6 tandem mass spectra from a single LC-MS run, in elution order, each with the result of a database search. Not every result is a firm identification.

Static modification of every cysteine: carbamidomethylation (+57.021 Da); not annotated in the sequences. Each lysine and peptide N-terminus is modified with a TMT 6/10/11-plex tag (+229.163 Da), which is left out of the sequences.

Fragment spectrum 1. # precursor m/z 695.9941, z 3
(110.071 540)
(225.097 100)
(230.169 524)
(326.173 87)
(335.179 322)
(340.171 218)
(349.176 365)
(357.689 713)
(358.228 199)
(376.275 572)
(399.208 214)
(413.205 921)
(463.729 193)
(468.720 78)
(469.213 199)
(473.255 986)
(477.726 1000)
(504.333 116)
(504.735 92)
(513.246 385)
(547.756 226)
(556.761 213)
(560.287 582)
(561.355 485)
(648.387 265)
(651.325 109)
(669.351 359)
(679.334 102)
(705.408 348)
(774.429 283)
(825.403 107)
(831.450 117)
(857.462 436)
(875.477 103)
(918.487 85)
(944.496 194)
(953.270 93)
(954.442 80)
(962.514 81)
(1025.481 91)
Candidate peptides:
- QDSHQEASTS[Phospho]GSGQK isolated at M+1 (85%)
- QDSHQEAST[Phospho]SGSGQK isolated at M+1 (10%)
Too few site-determining ions to place the modification firmly.
Assignments under the best match:
110.071,imm H
225.097,int. SH
230.169,tag ion
340.171,b4-H2O^2
349.176,b4^2
358.228,b1
376.275,y1
413.205,b5^2
468.720,b6-H2O^2
469.213,b6-NH3^2
473.255,b2
477.726,b6^2
504.333,y2
504.735,b7-NH3^2
513.246,b7^2
547.756,b8-H2O^2
556.761,b8^2
560.287,b3
561.355,y3
648.387,y4
679.334,b4-H2O
705.408,y5
774.429,y6-H3PO4
825.403,b5
875.477,y7-H3PO4
954.442,b6
962.514,y8-H3PO4
1025.481,b7

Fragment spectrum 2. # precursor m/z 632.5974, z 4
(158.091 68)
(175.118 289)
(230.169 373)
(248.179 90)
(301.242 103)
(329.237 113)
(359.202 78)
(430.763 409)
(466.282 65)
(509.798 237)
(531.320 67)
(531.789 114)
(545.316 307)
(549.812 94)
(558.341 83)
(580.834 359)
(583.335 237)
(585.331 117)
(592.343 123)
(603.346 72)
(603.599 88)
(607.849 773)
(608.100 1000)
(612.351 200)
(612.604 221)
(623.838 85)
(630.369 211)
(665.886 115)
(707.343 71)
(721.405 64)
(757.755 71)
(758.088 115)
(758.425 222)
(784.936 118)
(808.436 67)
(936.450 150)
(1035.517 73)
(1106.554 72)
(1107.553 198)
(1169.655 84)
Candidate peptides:
- KASDASAAVAGGAGS[Phospho]KAPSR isolated at M+1 (85%)
- KASDASAAVAGGAGSKAPS[Phospho]R isolated at M+1 (15%)
Too few site-determining ions to place the modification firmly.
Assignments under the best match:
158.091,y1-NH3
175.118,y1
230.169,tag ion
359.202,y3
430.763,b4^2
466.282,b5^2
509.798,b6^2
545.316,b7^2
549.812,y10-H3PO4^2
580.834,b8^2
585.331,y11-H3PO4^2
607.849,p-H3PO4^4
608.100,p-H3PO4^4 M+1
630.369,b9^2
665.886,b10^2
758.425,b13^2
784.936,y16-H3PO4^2
1169.655,y11-H3PO4

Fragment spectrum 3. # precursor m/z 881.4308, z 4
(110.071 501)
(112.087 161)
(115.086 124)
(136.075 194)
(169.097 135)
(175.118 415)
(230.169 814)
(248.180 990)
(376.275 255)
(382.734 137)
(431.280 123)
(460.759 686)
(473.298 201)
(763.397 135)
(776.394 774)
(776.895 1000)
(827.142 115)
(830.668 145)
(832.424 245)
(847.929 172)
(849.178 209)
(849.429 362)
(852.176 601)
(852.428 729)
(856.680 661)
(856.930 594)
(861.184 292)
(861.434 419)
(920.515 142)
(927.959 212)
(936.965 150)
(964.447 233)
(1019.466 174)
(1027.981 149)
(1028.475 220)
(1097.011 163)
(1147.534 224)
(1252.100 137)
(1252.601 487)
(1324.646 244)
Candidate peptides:
- SRPPPSS[Phospho]PITHQMEDARPLYSSAGSGTAASR isolated at M+2 (80%)
- SRPPPS[Phospho]SPITHQMEDARPLYSSAGSGTAASR isolated at M+2 (10%)
Too few site-determining ions to place the modification firmly.
Assignments under the best match:
110.071,imm H
112.087,imm R-NH3
136.075,imm Y
175.118,y1
230.169,tag ion
382.734,b5^2
460.759,b7-H3PO4^2
473.298,b2
776.394,y16^2
776.895,y16^2 M+1
920.515,b7-H3PO4
1019.466,y20-NH3^2
1027.981,y20^2
1028.475,y20^2 M+1
1147.534,b18^2
1252.100,y24^2
1252.601,y24^2 M+1
1324.646,y14

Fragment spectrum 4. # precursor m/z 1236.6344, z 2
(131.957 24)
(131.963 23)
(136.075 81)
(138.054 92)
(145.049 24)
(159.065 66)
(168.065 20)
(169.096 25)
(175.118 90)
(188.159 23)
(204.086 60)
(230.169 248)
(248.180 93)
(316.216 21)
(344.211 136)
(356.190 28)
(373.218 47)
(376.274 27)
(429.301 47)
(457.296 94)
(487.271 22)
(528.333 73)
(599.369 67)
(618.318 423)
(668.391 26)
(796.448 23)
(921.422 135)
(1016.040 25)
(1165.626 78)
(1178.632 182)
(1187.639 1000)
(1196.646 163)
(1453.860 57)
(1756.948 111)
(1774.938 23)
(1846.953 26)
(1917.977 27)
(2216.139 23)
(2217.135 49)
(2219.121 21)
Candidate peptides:
- NLAAS[Phospho]QALKDTSDGTSPTR isolated at M+1 (98%)
Assignments:
175.118,y1
230.169,tag ion
316.216,a1
344.211,b1
356.190,y3-NH3
373.218,y3
429.301,a2
457.296,b2
528.333,b3
599.369,b4
618.318,y6
668.391,b5-H3PO4
796.448,b6-H3PO4
921.422,y9

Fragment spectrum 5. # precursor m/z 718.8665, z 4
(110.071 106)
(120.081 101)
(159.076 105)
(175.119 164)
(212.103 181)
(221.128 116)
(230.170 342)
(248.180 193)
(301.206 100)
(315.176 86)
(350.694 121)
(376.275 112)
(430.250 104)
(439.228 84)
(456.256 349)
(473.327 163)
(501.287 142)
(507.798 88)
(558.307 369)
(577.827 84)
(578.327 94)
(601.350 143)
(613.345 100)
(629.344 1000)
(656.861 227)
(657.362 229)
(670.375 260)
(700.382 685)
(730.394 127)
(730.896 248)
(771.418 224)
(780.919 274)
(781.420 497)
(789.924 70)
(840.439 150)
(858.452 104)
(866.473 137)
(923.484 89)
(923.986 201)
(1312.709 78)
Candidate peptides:
- AEAGAAASANGITFSAAS[Phospho]GSGKPPSR isolated at M+1 (85%)
- AEAGAAASANGITFSAASGS[Phospho]GKPPSR isolated at M+1 (10%)
Too few site-determining ions to place the modification firmly.
Assignments under the best match:
120.081,imm F
159.076,int. AS
175.119,y1
230.170,tag ion
301.206,b1
430.250,b2
439.228,y4-NH3
456.256,y4
501.287,b3
507.798,y8^2
558.307,b4
577.827,y10-H3PO4^2
578.327,y10-H3PO4^2 M+1
601.350,a5
613.345,y11-H3PO4^2
629.344,b5
656.861,y12-H3PO4^2
657.362,y12-H3PO4^2 M+1
700.382,b6
730.394,y13-H3PO4^2
730.896,y13-H3PO4^2 M+1
771.418,b7
780.919,y14-H3PO4^2
781.420,y14-H3PO4^2 M+1
840.439,b8-H2O
858.452,b8
1312.709,y12-H3PO4

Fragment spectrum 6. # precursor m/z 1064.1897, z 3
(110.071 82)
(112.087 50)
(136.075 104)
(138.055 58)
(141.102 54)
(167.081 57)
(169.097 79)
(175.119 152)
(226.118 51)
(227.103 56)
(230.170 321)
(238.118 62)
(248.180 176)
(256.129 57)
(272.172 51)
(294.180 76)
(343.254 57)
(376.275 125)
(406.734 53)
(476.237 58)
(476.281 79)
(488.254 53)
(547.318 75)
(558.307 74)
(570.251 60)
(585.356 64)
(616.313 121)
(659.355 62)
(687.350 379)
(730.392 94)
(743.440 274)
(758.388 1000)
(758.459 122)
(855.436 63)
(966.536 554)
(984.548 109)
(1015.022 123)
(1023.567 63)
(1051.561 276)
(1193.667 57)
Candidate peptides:
- EEQAAPPVPSAAGGEYDGAVPGS[Phospho]PVASLTR isolated at M+1 (90%)
Assignments:
112.087,imm R-NH3
136.075,imm Y
141.102,int. AP-CO
169.097,int. AP
175.119,y1
230.170,tag ion
238.118,int. PSA-H2O
256.129,int. PSA
294.180,int. PPV
406.734,y8-H3PO4^2
476.281,y4
488.254,b2
547.318,y5
616.313,b3
659.355,a4
687.350,b4
730.392,a5
743.440,y7
758.388,b5
855.436,b6
966.536,y10-H3PO4
1023.567,a8
1051.561,b8
1193.667,y13-H3PO4

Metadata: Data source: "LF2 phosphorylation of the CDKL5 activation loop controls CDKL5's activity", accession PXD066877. Sample organism: Chlamydomonas reinhardtii. Conditions of this sample: method: TMT 6-plex, Q Exactive Plus. Proteolysis: trypsin. Fragmentation by HCD.